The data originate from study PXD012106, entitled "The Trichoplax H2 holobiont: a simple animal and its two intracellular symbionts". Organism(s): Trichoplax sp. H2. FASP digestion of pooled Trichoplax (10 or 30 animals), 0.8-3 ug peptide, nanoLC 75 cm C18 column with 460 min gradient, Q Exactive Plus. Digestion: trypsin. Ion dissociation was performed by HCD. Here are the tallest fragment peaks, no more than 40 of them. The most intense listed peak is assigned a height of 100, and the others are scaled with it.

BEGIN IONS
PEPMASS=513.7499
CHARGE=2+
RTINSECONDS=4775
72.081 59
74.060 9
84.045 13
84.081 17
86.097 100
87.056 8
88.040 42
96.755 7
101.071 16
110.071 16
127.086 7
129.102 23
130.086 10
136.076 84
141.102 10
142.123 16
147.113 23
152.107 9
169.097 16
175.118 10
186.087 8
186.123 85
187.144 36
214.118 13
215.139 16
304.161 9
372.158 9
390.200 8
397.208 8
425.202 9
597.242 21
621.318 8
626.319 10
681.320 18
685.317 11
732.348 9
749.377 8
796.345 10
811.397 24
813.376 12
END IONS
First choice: NVQLM(ox)YDK - near certain
Monoisotopic mass: 1025.4852 Da
Intensity explained: 67%
Neutral mass: 1025.485 Da
Peak assignments: y(1)+ at 147.113; y(3)+ at 425.202; y(5)+ at 685.317; y(6)+ at 813.376; b(2)+ at 214.118; y(1)-H2O+ at 129.102; y(1)-NH3+ at 130.086; y(5)-CH4SO+ at 621.318; y(6)-CH4SO+ at 749.377; y(6)-NH3+ at 796.345; a(1)+ at 87.056; a(2)+ at 186.123; imm V at 72.081; imm Q-NH3 at 84.045; imm K-NH3 at 84.081; imm L/I at 86.097; imm D at 88.040; imm Q at 101.071; imm Y at 136.076